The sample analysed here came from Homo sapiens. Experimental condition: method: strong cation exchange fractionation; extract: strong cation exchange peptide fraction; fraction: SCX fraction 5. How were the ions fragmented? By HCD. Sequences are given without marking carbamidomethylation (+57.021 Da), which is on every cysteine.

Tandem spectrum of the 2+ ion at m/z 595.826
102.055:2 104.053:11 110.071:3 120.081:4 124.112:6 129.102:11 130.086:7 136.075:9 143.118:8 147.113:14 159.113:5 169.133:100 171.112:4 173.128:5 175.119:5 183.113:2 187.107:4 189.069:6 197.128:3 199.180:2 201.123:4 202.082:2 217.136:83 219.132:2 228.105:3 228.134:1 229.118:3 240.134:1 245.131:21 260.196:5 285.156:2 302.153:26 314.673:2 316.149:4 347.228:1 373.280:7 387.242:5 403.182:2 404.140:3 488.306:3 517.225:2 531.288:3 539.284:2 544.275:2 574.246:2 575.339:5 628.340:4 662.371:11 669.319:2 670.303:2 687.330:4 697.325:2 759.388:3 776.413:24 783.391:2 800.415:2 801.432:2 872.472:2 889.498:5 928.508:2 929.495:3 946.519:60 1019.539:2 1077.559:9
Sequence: LMGLNSSDLLK
Confidence in the match: 0.99
Theoretical neutral mass: 1189.6377 Da | Share of listed intensity explained: 65% | Bond coverage: 10 of 10 | Protein match: Myosin-3 (MYH3, P11055) | Precursor neutral mass: 1189.637 Da
Assigned peaks: 217.136 (a2) | 946.519 (y9) | 302.153 (b3) | 776.413 (y7) | 245.131 (b2) | 147.113 (y1) | 104.053 (immonium M) | 662.371 (y6) | 129.102 (y1-18) | 1077.559 (y10) | 143.118 (GL-28 internal) | 130.086 (y1-17) | 373.280 (y3) | 189.069 (MG internal) | 575.339 (y5) | 889.498 (y8) | 260.196 (y2) | 201.123 (DL-28 internal) | 316.149 (SDL internal) | 171.112 (GL internal) | 759.388 (y7-17) | 404.140 (NSSD internal) | 488.306 (y4) | 229.118 (DL internal) | 929.495 (y9-17) | 872.472 (y8-17) | 539.284 (y10^2+) | 285.156 (GLN internal) | 403.182 (SSDL internal) | 928.508 (y9-18) | 202.082 (NS internal) | 228.134 (LN internal)